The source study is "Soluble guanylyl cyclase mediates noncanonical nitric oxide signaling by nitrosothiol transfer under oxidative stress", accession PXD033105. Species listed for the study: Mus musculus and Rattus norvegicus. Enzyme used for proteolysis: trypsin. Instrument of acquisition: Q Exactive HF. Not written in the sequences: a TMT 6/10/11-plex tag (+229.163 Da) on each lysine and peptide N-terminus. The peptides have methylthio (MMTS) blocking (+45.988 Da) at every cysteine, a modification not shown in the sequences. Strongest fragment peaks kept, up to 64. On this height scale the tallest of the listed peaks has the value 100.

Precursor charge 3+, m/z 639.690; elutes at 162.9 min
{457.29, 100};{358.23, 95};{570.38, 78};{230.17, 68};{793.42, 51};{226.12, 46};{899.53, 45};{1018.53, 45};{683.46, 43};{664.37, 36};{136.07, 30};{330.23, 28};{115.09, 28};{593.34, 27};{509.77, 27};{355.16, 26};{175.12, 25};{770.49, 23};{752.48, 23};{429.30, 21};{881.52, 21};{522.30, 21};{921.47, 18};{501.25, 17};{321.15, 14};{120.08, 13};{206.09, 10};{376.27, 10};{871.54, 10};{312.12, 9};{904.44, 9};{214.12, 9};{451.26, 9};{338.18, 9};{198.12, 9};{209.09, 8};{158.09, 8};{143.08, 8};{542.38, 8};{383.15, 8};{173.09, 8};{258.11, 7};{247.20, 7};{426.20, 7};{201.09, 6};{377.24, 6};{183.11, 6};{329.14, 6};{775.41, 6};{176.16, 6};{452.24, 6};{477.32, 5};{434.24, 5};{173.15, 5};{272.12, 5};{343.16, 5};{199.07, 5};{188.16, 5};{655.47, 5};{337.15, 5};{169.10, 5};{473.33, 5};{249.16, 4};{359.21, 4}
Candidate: QVLLSEPQEAAALYR (0.99)
Mods: only the fixed ones; Chemical formula: C83[13C]4H142N21[15N]O26; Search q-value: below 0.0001; Precursor neutral mass: 1916.048 Da
Peak labels:
AA-CO internal: 115.09
imm. Y: 136.07
AA internal: 143.08
y1-NH3: 158.09
EA-CO internal: 173.09
y1: 175.12
PQ-CO internal: 198.12
EA internal: 201.09
AAA internal: 214.12
PQ internal: 226.12
intact tag: 230.17
QE internal: 258.11
EAA internal: 272.12
y2-NH3: 321.15
QEA internal: 329.14
a1: 330.23
EPQ-H2O internal: 337.15
y2: 338.18
EAAA internal: 343.16
EPQ internal: 355.16
b1: 358.23
PQEA internal: 426.20
a2: 429.30
y3-NH3: 434.24
y3: 451.26
y8-H2O^2+: 452.24
b2: 457.29
y9-NH3^2+: 501.25
y9^2+: 509.77
y4: 522.30
a3: 542.38
b3: 570.38
y5: 593.34
a4: 655.47
y6: 664.37
b4: 683.46
b5-H2O: 752.48
b5: 770.49
y7-H2O: 775.41
y7: 793.42
a6: 871.54
b6-H2O: 881.52
b6: 899.53
y8-NH3: 904.44
y8: 921.47
y9: 1018.53